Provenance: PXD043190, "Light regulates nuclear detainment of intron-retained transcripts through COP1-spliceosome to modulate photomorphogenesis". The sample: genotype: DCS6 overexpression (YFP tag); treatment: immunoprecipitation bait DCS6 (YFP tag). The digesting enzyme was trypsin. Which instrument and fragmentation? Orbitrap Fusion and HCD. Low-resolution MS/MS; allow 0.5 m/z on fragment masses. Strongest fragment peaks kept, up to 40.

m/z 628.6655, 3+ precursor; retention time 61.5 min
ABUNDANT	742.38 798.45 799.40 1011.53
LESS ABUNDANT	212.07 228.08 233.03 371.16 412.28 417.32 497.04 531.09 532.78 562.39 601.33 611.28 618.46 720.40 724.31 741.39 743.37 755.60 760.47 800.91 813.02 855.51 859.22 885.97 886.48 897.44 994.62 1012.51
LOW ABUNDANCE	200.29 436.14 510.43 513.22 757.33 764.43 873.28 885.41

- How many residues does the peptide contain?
  Residue count: 17.

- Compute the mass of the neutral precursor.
  Result 1882.975 Da; calc: (m/z − 1.00728) × 3.

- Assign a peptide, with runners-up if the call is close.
  - NLESTNTINVGPNLLER: firm, 99%

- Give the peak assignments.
  417.32 y3 | 741.39 y6 | 371.16 y6^2+ | 798.45 y7 | 897.44 y8 | 1011.53 y9 | 764.43 y14^2+ | 885.97 y16^2+ | 228.08 b2 | 873.28 b8 | 855.51 b16^2+ | 742.38 b7-18 | 799.40 y7 M+1 | 1012.51 y9 M+1

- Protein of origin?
  UDP-glycosyltransferase 79B2 (UGT79B2, Q9T080), residues 176 to 192 (not unique: other genes encoding it, 1).